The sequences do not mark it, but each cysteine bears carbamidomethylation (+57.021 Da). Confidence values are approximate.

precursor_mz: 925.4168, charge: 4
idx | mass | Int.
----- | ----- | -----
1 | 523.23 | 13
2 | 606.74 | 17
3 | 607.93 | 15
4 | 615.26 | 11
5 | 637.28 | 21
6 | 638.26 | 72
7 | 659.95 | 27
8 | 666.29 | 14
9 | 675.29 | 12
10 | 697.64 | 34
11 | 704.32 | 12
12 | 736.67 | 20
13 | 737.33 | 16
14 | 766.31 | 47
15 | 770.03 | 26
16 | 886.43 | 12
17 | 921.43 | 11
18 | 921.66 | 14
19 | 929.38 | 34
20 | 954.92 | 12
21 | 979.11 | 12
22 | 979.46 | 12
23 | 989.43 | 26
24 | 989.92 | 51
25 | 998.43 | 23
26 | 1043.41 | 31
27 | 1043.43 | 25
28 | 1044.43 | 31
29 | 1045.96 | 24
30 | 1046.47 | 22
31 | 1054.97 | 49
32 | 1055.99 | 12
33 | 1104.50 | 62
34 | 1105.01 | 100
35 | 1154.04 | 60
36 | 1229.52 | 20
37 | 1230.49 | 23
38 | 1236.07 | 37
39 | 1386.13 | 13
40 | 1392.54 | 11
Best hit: MYFLTAHHCGMGTASTAASIVVYWNYQN[+0.9840]STCR
Confidence in the match: 0.70
Also possible: MYFLTAHHCGMGTASTAASIVVYWNYQ[+0.9840]NSTCR (0.15)
The doubt is over which residue is modified.
Protein match: Protease 1 (P15636)
Organism: Achromobacter lyticus
Measured neutral mass: 3697.638 Da
Peak annotations, assuming the first: 523.23 = y4 | 638.26 = y5 | 766.31 = y6 | 929.38 = y7 | 1043.43 = y8 | 1229.52 = y9 | 615.26 = y9²⁺ | 1392.54 = y10 | 675.29 = b11²⁺ | 954.92 = b18²⁺ | 998.43 = b19²⁺ | 1054.97 = b20²⁺ | 1104.50 = b21²⁺ | 736.67 = b21³⁺ | 1154.04 = b22²⁺ | 606.74 = y9-NH3²⁺ | 666.29 = b11-H2O²⁺ | 989.43 = b19-H2O²⁺ | 1045.96 = b20-H2O²⁺ | 989.92 = b19-H2O²⁺+i | 1044.43 = y8+i | 1105.01 = b21²⁺+i

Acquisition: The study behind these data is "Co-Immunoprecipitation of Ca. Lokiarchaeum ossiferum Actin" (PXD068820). Sample: Candidatus Lokiarchaeum ossiferum. Conditions of this sample: material: formaldehyde-crosslinked cell lysate; treatment: anti-Lokiactin antibody pull-down; extract: immunoprecipitation, on-bead digest. Enzyme: trypsin. Data acquired on timsTOF HT.